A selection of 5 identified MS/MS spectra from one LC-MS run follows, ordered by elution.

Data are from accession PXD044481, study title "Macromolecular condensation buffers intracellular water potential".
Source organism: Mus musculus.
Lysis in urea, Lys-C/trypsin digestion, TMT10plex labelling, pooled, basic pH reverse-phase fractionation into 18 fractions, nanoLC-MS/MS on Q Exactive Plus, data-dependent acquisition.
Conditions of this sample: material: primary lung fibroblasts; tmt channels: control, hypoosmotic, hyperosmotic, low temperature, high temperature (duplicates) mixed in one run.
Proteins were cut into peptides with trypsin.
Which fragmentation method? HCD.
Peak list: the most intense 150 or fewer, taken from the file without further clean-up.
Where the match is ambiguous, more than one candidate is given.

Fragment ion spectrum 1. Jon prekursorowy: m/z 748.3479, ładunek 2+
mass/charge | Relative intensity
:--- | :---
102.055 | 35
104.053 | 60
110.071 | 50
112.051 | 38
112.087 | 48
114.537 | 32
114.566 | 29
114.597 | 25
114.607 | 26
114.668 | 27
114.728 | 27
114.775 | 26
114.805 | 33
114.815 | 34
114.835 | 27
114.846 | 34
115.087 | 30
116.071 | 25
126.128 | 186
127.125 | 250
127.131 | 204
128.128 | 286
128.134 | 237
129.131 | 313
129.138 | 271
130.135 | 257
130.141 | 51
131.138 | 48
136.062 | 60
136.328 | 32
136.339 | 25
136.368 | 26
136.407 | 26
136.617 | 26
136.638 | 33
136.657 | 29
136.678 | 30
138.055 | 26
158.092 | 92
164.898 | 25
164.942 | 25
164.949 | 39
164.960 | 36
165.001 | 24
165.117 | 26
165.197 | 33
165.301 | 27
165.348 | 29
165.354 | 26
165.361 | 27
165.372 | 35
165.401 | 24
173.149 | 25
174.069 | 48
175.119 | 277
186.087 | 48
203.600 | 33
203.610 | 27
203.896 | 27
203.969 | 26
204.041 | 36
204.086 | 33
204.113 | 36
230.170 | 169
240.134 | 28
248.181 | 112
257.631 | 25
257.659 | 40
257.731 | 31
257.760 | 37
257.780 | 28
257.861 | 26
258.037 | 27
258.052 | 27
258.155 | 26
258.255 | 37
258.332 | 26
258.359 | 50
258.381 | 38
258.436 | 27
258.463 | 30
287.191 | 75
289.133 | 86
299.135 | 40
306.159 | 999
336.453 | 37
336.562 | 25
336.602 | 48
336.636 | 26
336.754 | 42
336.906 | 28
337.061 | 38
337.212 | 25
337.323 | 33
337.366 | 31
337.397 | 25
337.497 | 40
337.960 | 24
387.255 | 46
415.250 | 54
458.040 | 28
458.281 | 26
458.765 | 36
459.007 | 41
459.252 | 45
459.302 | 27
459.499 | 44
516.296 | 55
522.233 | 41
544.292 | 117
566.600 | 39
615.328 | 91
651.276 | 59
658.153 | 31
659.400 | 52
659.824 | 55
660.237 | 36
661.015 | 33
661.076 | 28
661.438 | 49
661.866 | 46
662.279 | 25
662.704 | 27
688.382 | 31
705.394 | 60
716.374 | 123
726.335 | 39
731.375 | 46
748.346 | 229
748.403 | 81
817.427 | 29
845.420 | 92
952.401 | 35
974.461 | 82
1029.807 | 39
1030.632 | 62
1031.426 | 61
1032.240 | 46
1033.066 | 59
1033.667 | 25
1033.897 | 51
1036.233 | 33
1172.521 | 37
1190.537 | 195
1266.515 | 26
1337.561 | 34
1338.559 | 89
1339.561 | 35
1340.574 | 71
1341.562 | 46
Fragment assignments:
y(2)+: 306.159
reporter: 129.131
reporter: 128.128
y(1)+: 175.119
reporter: 129.138
reporter: 130.135
reporter: 127.125
reporter: 128.134
precursor++: 748.346
reporter: 127.131
b(9)+: 1190.537
reporter: 126.128
cleaved tag: 230.170
b(5)+: 716.374
b(3)+: 544.292
b(6)+: 845.420
y(1)-NH3+: 158.092
b(4)+: 615.328
y(2)-NH3+: 289.133
b(7)+: 974.461
b(1)+: 287.191
imm(M): 104.053
y(5)+: 651.276
a(3)+: 516.296
b(2)+: 415.250
reporter: 130.141
reporter: 131.138
imm(R-NH3): 112.087
a(2)+: 387.255
y(4)+: 522.233
b(9)-H2O+: 1172.521
y(8)+: 952.401
imm(E): 102.055
a(5)+: 688.382
a(6)+: 817.427
Candidates:
* [TMT6plex]-GQEATEETDMR | 99%

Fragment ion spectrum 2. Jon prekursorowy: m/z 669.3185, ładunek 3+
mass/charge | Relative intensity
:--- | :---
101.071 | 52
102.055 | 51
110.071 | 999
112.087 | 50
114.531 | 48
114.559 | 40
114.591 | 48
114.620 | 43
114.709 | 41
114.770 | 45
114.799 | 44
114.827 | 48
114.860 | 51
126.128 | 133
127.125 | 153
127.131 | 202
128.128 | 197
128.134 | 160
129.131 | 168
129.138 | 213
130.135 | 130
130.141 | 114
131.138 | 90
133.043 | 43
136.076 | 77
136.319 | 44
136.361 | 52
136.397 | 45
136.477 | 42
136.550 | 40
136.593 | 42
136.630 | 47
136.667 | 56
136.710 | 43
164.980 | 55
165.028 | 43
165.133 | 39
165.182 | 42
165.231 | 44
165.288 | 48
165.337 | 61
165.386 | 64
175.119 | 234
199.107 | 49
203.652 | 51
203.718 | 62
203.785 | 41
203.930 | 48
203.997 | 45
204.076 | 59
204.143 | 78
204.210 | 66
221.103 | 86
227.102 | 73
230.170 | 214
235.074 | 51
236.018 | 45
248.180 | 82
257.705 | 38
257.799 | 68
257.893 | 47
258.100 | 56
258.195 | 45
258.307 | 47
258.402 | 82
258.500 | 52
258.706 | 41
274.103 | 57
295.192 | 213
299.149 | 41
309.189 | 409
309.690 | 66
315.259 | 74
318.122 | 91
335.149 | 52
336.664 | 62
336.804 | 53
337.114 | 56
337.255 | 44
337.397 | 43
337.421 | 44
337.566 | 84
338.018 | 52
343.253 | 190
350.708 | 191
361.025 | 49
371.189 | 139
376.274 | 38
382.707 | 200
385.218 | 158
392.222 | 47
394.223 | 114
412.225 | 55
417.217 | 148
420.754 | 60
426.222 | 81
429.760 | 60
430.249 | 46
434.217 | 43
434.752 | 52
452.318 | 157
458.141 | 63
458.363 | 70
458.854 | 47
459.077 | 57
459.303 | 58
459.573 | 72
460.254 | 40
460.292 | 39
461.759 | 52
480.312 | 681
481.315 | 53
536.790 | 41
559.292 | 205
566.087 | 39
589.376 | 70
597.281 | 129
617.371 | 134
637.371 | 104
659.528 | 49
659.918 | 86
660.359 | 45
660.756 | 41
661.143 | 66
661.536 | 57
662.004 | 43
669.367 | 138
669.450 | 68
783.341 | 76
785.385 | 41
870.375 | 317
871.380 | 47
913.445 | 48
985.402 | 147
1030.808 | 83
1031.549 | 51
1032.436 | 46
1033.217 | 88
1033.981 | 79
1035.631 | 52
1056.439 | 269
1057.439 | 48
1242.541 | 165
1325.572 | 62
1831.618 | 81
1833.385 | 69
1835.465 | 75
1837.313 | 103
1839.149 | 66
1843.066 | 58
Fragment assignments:
imm(H): 110.071
b(2)+: 480.312
b(3)++: 309.189
y(7)+: 870.375
y(9)+: 1056.439
y(1)+: 175.119
cleaved tag: 230.170
reporter: 129.138
reporter: 127.131
b(4)++: 382.707
reporter: 128.128
b(1)+: 343.253
reporter: 129.131
y(11)+: 1242.541
reporter: 128.134
a(2)+: 452.318
reporter: 127.125
b(5)-H2O++: 417.217
y(8)+: 985.402
b(3)+: 617.371
reporter: 126.128
reporter: 130.135
y(4)+: 597.281
reporter: 130.141
y(2)-NH3+: 318.122
reporter: 131.138
b(5)++: 426.222
imm(Y): 136.076
y(6)+: 783.341
a(1)+: 315.259
a(3)+: 589.376
b(3)++ iso1: 309.690
y(12)-CH4SO+: 1325.572
int ADS: 274.103
b(2)+ iso1: 481.315
y(2)+: 335.149
imm(E): 102.055
int M[Oxidation]S: 235.074
imm(R-NH3): 112.087
y(9)+ iso1: 1057.439
y(7)+ iso1: 871.380
imm(C(cam)): 133.043
y(3)+: 434.217
Candidates:
* [TMT6plex]-LHHM[Oxidation]SVADSGEYVC[Carbamidomethyl]R | 99%

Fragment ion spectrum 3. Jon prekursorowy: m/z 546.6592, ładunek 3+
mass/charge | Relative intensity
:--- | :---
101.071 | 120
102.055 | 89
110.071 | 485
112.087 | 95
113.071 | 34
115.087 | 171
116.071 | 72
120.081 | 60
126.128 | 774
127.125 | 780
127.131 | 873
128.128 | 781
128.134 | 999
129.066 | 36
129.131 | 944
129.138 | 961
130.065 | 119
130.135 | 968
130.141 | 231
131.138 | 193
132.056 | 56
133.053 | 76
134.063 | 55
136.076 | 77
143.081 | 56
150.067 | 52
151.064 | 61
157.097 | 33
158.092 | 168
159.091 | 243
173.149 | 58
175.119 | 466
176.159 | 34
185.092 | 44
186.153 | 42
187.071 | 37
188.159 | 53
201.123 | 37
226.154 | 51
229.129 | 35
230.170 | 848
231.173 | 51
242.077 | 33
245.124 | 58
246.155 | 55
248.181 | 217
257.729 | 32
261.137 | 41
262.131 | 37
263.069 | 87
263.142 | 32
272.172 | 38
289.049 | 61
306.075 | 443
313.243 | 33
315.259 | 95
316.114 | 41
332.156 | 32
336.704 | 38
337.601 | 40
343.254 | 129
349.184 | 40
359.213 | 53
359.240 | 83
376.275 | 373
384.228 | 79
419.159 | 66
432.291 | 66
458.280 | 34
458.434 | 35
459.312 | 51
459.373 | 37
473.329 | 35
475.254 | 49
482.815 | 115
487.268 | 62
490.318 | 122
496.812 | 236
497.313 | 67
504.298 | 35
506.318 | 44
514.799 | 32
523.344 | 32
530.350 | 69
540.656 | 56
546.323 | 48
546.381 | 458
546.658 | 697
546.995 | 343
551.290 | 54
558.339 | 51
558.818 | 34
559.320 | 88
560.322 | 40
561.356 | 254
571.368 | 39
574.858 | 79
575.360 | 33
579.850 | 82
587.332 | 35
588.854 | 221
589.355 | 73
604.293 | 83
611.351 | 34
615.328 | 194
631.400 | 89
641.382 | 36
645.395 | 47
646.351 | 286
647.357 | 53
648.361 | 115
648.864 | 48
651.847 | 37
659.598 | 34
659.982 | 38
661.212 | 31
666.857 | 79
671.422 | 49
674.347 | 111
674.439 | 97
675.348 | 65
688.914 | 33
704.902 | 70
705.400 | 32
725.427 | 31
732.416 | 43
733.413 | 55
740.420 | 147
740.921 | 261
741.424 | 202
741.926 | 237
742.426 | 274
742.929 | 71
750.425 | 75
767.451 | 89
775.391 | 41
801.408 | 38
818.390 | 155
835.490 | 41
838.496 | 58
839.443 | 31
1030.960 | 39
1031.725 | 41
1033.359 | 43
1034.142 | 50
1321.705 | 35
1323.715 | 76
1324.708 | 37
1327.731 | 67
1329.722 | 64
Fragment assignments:
reporter: 128.134
reporter: 130.135
reporter: 129.138
reporter: 129.131
reporter: 127.131
cleaved tag: 230.170
reporter: 128.128
reporter: 127.125
reporter: 126.128
precursor+++: 546.658
y(1)+: 175.119
precursor+++ iso1: 546.995
y(6)+: 646.351
b(4)++: 496.812
reporter: 130.141
b(6)++: 588.854
reporter: 131.138
y(1)-NH3+: 158.092
b(1)+: 343.254
y(9)++: 648.361
a(1)+: 315.259
imm(R-NH3): 112.087
imm(E): 102.055
b(6)-H2O++: 579.850
imm(Y): 136.076
b(6)++ iso1: 589.355
b(4)++ iso1: 497.313
b(3)++: 432.291
y(2)-NH3+: 245.124
precursor-H2O+++: 540.656
y(6)+ iso1: 647.357
cleaved tag iso1: 231.173
y(9)++ iso1: 648.864
b(7)++: 645.395
b(2)+: 506.318
y(7)+: 775.391
y(3)+: 349.184
b(8)++: 688.914
y(3)-NH3+: 332.156
Candidates:
* [TMT6plex]-LYK[TMT6plex]EPSISSR | 99%

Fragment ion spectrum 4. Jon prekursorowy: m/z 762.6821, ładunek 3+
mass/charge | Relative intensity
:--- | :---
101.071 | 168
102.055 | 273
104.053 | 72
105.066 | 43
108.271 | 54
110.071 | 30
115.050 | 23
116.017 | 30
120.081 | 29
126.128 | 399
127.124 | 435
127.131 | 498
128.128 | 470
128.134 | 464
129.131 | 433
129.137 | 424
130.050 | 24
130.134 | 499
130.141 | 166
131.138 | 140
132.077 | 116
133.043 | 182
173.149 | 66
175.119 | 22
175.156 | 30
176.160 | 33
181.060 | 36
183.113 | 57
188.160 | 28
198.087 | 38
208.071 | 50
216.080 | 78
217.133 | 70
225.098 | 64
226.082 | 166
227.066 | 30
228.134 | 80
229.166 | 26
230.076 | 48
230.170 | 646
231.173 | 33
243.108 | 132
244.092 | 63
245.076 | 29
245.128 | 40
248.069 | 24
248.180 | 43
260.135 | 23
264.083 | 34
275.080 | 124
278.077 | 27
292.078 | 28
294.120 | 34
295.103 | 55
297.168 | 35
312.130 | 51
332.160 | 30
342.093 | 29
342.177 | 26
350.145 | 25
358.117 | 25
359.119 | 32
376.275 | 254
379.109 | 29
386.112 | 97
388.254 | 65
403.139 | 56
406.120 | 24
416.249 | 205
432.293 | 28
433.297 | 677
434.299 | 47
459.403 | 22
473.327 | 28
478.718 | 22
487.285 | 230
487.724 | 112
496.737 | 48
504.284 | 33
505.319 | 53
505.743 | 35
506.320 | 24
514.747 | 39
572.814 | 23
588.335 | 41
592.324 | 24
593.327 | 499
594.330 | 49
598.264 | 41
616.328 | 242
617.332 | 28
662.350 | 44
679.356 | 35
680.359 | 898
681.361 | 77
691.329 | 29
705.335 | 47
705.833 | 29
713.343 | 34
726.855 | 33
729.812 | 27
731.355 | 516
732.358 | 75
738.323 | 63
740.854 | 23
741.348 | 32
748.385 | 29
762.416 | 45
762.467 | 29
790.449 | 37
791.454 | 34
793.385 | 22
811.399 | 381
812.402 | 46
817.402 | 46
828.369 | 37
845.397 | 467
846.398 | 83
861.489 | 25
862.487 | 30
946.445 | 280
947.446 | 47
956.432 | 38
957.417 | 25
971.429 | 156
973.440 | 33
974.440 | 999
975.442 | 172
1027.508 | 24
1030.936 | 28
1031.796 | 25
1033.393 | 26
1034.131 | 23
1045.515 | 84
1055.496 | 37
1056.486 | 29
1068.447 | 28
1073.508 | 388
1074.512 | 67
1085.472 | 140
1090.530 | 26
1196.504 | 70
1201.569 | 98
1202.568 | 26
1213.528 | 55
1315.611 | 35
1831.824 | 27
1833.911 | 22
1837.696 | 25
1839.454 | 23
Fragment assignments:
b(6)+: 974.440
y(4)+: 680.359
y(2)+: 433.297
cleaved tag: 230.170
b(4)+: 731.355
reporter: 130.134
y(3)+: 593.327
reporter: 127.131
reporter: 128.128
b(5)+: 845.397
reporter: 128.134
reporter: 127.124
reporter: 129.131
reporter: 129.137
reporter: 126.128
b(7)+: 1073.508
y(5)+: 811.399
a(6)+: 946.445
imm(E): 102.055
y(1)+: 376.275
b(3)+: 616.328
b(2)+: 487.285
b(1)+: 416.249
imm(C(cam)): 133.043
b(6)+ iso1: 975.442
imm(Q): 101.071
int NE-H2O: 226.082
reporter: 130.141
y(6)+: 971.429
y(7)+: 1085.472
reporter: 131.138
int QN: 243.108
int NC[Carbamidomethyl]: 275.080
b(8)+: 1201.569
a(7)+: 1045.515
b(5)+ iso1: 846.398
int VQ: 228.134
y(4)+ iso1: 681.361
b(4)+ iso1: 732.358
imm(M): 104.053
y(8)-NH3+: 1196.504
b(7)+ iso1: 1074.512
a(1)+: 388.254
int NE: 244.092
int QNC[Carbamidomethyl]: 403.139
y(8)+: 1213.528
y(3)+ iso1: 594.330
int DN: 230.076
y(2)+ iso1: 434.299
a(6)+ iso1: 947.446
a(5)+: 817.402
y(5)+ iso1: 812.402
y(4)-H2O+: 662.350
y(8)-H2O++: 598.264
a(3)+: 588.335
b(6)-H2O+: 956.432
b(5)-NH3+: 828.369
b(7)-H2O+: 1055.496
y(3)++: 297.168
b(9)+: 1315.611
b(4)-H2O+: 713.343
int C[Carbamidomethyl]M-CO: 264.083
cleaved tag iso1: 231.173
int EDN: 359.119
int ED-H2O: 227.066
b(7)-NH3+: 1056.486
int ED: 245.076
int C[Carbamidomethyl]MS: 379.109
y(7)-NH3+: 1068.447
b(3)+ iso1: 617.332
int C[Carbamidomethyl]M: 292.078
int VQN: 342.177
b(8)+ iso1: 1202.568
b(6)-NH3+: 957.417
int NC[Carbamidomethyl]M: 406.120
int SC[Carbamidomethyl]: 248.069
y(5)-H2O+: 793.385
Candidates:
* [TMT6plex]-WAEDNEVQNC[Carbamidomethyl]MSC[Carbamidomethyl]GK[TMT6plex] | 99%

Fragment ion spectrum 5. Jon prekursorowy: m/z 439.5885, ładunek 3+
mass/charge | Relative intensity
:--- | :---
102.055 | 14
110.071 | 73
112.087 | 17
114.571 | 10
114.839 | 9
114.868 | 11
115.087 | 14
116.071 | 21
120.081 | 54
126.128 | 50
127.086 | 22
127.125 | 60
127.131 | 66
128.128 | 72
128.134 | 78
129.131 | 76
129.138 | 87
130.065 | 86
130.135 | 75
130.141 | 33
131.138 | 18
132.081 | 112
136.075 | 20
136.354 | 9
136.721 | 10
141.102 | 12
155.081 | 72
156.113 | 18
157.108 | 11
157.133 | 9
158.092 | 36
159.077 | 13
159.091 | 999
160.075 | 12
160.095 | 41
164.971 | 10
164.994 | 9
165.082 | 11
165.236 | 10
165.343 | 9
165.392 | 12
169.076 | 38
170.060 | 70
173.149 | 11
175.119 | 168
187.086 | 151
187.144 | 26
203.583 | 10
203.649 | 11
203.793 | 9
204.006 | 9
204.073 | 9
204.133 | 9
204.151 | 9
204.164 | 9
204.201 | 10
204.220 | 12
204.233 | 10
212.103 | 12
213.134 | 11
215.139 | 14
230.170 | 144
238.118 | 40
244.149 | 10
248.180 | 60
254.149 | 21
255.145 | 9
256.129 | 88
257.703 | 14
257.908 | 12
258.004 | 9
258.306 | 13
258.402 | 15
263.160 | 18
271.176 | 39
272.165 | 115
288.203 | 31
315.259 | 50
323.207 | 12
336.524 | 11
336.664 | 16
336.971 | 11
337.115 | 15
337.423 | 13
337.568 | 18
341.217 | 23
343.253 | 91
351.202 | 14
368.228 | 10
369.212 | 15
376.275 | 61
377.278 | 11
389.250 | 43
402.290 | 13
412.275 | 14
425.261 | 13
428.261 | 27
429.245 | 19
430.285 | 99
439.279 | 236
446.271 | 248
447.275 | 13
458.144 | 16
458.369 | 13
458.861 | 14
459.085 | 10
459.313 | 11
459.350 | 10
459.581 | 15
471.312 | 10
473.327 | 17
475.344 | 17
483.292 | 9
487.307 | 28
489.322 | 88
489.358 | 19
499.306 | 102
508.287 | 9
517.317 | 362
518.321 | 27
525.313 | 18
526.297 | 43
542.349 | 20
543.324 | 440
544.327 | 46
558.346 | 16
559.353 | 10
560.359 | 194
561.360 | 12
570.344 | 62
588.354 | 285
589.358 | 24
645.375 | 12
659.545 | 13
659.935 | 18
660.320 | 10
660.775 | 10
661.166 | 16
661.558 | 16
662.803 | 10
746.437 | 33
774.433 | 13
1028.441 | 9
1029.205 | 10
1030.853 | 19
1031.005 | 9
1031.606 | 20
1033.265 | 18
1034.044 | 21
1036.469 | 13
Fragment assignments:
imm(W): 159.091
y(5)+: 543.324
b(3)+: 517.317
b(4)+: 588.354
y(4)+: 446.271
a(4)+: 560.359
y(1)+: 175.119
cleaved tag: 230.170
y(5)++: 272.165
b(3)-H2O+: 499.306
b(2)+: 430.285
b(1)+: 343.253
int PGT: 256.129
a(3)+: 489.322
reporter: 129.138
reporter: 128.134
reporter: 129.131
reporter: 130.135
int PG: 155.081
reporter: 128.128
reporter: 127.131
b(4)-H2O+: 570.344
reporter: 127.125
reporter: 126.128
a(1)+: 315.259
y(5)+ iso1: 544.327
y(3)+: 389.250
y(5)-NH3+: 526.297
imm(W) iso1: 160.095
int PGT-H2O: 238.118
y(2)-NH3+: 271.176
y(1)-NH3+: 158.092
reporter: 130.141
a(5)+: 746.437
y(2)+: 288.203
b(3)+ iso1: 518.321
y(4)-H2O+: 428.261
int TL-CO: 187.144
b(4)+ iso1: 589.358
int PG-CO: 127.086
y(4)-NH3+: 429.245
y(5)-H2O++: 263.160
y(5)-H2O+: 525.313
reporter: 131.138
imm(R-NH3): 112.087
int PGTL: 369.212
int TL: 215.139
b(2)-H2O+: 412.275
a(2)+: 402.290
int SA: 159.077
y(4)+ iso1: 447.275
b(5)+: 774.433
a(4)+ iso1: 561.360
y(1)-H2O+: 157.108
Candidates:
* [TMT6plex]-LSSAWPGTLR | 99%